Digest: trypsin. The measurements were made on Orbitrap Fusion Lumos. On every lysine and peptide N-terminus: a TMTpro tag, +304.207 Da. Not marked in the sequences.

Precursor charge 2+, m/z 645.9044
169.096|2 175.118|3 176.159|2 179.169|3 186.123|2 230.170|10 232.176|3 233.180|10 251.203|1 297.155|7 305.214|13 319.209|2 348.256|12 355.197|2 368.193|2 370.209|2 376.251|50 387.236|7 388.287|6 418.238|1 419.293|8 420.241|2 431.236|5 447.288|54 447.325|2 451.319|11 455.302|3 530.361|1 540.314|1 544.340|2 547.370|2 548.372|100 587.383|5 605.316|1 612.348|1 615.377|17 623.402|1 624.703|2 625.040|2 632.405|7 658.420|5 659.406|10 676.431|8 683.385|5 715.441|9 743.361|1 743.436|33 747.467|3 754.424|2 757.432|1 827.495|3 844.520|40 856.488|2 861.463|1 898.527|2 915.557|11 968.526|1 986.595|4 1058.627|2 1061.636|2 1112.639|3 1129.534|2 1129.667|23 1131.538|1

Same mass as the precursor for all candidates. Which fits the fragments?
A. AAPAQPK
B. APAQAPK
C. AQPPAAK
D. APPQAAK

(A)
Number of matched b and y ions: 11 for A, 7 for B, 3 for C and 3 for D.

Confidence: near certain
What each peak is: 169.096 = AP internal; 297.155 = PAQ internal; 305.214 = intact tag; 348.256 = a1; 368.193 = APAQ internal; 376.251 = b1; 419.293 = a2; 447.288 = b2; 451.319 = y1; 530.361 = y2-H2O; 544.340 = b3; 548.372 = y2; 587.383 = a4; 615.377 = b4; 658.420 = y3-H2O; 659.406 = y3-NH3; 676.431 = y3; 715.441 = a5; 743.436 = b5; 747.467 = y4; 827.495 = y5-NH3; 844.520 = y5; 898.527 = y6-NH3; 915.557 = y6